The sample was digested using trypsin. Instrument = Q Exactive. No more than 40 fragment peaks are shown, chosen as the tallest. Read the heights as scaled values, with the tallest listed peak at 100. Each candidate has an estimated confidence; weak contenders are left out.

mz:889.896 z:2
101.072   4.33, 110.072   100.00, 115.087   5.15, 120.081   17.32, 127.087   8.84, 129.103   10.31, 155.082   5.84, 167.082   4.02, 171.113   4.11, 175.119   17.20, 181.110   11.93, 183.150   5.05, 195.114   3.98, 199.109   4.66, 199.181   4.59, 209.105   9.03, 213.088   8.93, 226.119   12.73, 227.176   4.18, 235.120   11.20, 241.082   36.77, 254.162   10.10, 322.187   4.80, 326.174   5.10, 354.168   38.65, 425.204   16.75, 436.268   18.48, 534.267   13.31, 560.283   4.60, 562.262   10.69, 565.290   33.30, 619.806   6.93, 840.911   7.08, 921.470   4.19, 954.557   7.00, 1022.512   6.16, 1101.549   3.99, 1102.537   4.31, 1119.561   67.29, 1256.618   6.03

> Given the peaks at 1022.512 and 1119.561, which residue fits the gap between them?
Subtraction gives 97.049, which matches the residue mass of proline (P) (97.053).

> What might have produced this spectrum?
1. [Acetyl]-S[Phospho]EIAHPTIQDGWFR: 99%

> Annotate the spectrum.
mz,ion
110.07,immonium H
1119.56,y9
354.17,b3-H3PO4
241.08,b2-H3PO4
565.29,y4
120.08,immonium F
175.12,y1
425.20,b4-H3PO4
181.11,AH-CO internal
235.12,HP internal
562.26,b5-H3PO4
209.11,AH internal
840.91,precursor-H3PO4^2
619.81,y10-H2O^2
1022.51,y8
1256.62,y10
322.19,y2
199.11,PT internal
560.28,y9^2
101.07,immonium Q
1102.54,y9-NH3
171.11,PT-CO internal
1101.55,y9-H2O

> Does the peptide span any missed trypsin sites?
No site was missed.

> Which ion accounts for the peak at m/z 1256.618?
The ion y10 accounts for m/z 1256.618: the last 10 residues (HPTIQDGWFR), charge 1+.